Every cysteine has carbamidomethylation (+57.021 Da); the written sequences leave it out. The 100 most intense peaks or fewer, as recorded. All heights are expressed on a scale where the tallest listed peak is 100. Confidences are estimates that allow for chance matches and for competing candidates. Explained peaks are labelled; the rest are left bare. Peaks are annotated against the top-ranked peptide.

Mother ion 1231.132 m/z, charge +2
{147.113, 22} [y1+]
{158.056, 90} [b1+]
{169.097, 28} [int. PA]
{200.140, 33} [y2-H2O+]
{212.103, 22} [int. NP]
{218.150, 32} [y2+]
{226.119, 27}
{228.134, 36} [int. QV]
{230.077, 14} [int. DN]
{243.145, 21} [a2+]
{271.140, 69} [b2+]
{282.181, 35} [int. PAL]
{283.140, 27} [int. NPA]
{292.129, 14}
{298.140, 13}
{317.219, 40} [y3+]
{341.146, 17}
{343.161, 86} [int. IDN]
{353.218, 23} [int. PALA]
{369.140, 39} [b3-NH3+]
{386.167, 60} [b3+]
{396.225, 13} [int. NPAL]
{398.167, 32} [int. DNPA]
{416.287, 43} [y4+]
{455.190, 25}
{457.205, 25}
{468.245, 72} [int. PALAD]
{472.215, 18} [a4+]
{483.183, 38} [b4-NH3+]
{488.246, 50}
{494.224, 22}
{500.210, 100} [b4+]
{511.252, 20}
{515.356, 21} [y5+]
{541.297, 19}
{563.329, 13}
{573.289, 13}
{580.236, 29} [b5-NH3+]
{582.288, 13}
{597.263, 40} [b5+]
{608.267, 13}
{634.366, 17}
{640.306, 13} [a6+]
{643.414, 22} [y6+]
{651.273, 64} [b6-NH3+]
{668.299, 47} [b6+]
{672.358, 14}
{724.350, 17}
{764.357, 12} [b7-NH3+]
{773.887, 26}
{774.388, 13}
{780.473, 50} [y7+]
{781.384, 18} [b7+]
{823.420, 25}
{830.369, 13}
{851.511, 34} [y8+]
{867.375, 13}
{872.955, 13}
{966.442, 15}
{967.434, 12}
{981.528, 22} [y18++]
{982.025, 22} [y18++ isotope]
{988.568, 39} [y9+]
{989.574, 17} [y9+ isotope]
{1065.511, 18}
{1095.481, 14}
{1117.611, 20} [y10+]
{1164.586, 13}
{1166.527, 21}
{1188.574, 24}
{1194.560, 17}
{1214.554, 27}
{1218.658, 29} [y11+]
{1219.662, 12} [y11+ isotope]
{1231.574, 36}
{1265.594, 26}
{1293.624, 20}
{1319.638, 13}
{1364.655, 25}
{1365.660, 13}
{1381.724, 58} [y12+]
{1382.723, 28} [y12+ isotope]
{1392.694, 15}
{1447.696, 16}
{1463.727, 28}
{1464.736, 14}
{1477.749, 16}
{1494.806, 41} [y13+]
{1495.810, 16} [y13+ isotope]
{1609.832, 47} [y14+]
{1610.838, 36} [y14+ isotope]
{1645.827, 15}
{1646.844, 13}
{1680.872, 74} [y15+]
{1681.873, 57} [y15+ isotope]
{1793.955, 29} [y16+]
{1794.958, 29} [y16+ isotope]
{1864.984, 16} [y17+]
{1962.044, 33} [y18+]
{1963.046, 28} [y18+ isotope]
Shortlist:
1. (+43.01)-NIDNPALADIYTEHAHQVVVAK | 0.99
Formula: C108H169N31O35 | Backbone bonds with an ion: 21 of 21 | Protein match: WD repeat-containing protein 1 (WDR1, O75083) | Protein's organism: Homo sapiens | Order taken from the database: none

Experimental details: Sample organism: Homo sapiens. The sample: clinical group: histologically normal; time: adult; material: CD4+ T cells; extract: basic reversed-phase peptide fractionation; method: basic reversed-phase fractionation, LTQ Orbitrap Elite; fraction: 07. The proteins had been digested by trypsin. Fragmented by HCD.